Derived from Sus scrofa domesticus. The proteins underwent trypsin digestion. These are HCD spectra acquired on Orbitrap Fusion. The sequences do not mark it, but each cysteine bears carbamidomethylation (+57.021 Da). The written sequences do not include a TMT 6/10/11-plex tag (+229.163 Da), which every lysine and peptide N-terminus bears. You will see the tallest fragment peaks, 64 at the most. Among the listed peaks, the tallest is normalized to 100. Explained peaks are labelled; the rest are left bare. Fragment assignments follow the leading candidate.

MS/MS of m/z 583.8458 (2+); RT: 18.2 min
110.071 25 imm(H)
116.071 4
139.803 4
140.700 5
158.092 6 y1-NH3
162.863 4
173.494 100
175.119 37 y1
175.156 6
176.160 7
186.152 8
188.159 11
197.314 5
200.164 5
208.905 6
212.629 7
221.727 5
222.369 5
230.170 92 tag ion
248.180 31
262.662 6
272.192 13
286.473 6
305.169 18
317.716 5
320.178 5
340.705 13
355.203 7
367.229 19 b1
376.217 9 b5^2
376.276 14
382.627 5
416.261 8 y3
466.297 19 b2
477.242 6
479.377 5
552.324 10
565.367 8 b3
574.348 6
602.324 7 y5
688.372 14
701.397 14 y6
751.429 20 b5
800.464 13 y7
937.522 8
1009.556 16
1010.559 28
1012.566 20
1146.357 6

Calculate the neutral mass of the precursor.
1165.677 Da, calculated as (m/z − 1.00728) × 2.

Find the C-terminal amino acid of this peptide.
R (arginine).

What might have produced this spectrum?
{"HVVGEIQR": "very high"}

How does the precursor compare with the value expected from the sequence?
Theoretical m/z 583.8458; mass error 0.0 ppm.

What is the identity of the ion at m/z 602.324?
The ion y5 gives the peak at m/z 602.324; it corresponds to the last 5 residues (GEIQR), charge 1+.

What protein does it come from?
Galactokinase (GALK1, A0A5G2QDU1), residues 322 to 329 (not unique: other genes encoding it, 2).

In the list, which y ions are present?
y1, y3, y5, y6 and y7.